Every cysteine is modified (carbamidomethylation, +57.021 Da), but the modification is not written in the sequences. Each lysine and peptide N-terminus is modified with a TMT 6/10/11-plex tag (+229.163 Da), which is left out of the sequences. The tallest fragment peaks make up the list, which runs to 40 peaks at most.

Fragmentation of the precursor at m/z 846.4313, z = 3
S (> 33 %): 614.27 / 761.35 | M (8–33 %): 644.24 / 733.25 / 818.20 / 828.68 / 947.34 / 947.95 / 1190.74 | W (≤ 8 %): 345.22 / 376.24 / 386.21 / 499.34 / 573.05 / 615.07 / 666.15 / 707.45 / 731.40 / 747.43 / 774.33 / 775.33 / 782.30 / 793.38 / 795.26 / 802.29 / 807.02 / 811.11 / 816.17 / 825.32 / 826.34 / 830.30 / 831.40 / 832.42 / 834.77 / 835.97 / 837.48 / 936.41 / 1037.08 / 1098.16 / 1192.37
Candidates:
  LVSDINRAWESLEEAEYQR | strong
Modifications: only the fixed ones; Formula: C108[13C]4H174N29[15N]O37; Backbone bonds with an ion: 5 of 18; From protein: Spectrin beta chain, erythrocytic (Sptb, P15508); Protein positions: 388-406; Organism: Mus musculus; Order taken from the database: V2-D4, I5-E10, S11-E13, A15-R19
Assigned peaks: 644.24: b4 | 666.15: y5 | 707.45: b10++ | 795.26: y6 | 936.41: b14++ | 947.34: y15++ | 1098.16: y18++

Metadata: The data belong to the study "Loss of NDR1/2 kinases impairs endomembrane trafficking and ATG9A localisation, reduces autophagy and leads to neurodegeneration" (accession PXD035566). The analysed material came from Mus musculus. Sample conditions: strain: C57BL/6J background; material: hippocampus; time: postnatal day 20; extract: total proteome (phospho-enrichment flow-through), high-pH reversed-phase fraction; tmt mix: 5 control and 5 Ndr1/2 double knockout hippocampi; fraction: high-pH fraction 4. The enzyme used for digestion was trypsin. MS2 spectra: CID, acquired on Orbitrap Eclipse. The fragment scans are low resolution (about ±0.5 m/z).